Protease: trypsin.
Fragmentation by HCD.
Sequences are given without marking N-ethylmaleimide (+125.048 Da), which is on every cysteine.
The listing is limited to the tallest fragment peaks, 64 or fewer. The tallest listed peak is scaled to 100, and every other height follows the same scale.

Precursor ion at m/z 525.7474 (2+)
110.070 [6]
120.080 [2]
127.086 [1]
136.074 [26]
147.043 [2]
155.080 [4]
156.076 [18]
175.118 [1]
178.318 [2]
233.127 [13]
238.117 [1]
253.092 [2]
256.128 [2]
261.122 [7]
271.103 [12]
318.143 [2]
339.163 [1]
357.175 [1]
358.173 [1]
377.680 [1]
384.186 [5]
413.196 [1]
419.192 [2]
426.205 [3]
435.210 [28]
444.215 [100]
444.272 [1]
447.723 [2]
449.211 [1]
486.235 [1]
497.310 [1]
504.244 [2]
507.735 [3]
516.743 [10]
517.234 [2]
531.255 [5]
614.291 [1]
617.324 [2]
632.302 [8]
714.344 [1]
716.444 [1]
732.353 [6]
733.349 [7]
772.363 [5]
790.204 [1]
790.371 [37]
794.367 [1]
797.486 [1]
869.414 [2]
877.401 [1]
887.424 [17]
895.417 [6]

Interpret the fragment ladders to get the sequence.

The precursor, m/z 525.7474 with charge state 2+, has neutral mass 1049.480 Da.

The y series goes from the C-terminus, and its starting value is water plus a proton (19.018):
y1 156.076: +137.058 = H
y2 271.103: +115.027 = D
y3 384.186: +113.083 = L/I
y4 531.255: +147.069 = F
y5 632.302: +101.047 = T
y6 733.349: +101.047 = T
y7 790.371: +57.022 = G
y8 887.424: +97.053 = P
MH+ exceeds the last y ion by 163.06, corresponding to Y

b ladder (N-terminus first), start = proton (1.007):
b2 261.122: +260.115 = a gap that could be L/I + M(+15.99), or P + Y
b3 318.143: +57.021 = G
b4 419.192: +101.049 = T
b? 895.417: +476.225 = a gap, left open
Step from the last b ion to MH+ less water: 137.06 = H

YPGTTFIDH matches; calculated mass 1049.482 Da. Caveat: nothing in these steps tells L from I.

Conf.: secure
Interpreted peaks:
immonium H: 110.070
immonium F: 120.080
int(PG-CO): 127.086
immonium Y: 136.074
int(PG): 155.080
y1: 156.076
a2: 233.127
int(PGT-H2O): 238.117
y2-H2O: 253.092
int(PGT): 256.128
b2: 261.122
y2: 271.103
b3: 318.143
int(PGTT): 357.175
y6-H2O²⁺: 358.173
y3: 384.186
b4: 419.192
y8-H2O²⁺: 435.210
y8²⁺: 444.215
int(PGTTF): 504.244
p-H2O²⁺: 516.743
p-NH3²⁺: 517.234
y4: 531.255
y5-H2O: 614.291
int(PGTTFI): 617.324
y5: 632.302
y6: 733.349
y7-H2O: 772.363
y7: 790.371
y8-H2O: 869.414
b8-H2O: 877.401
y8: 887.424
b8: 895.417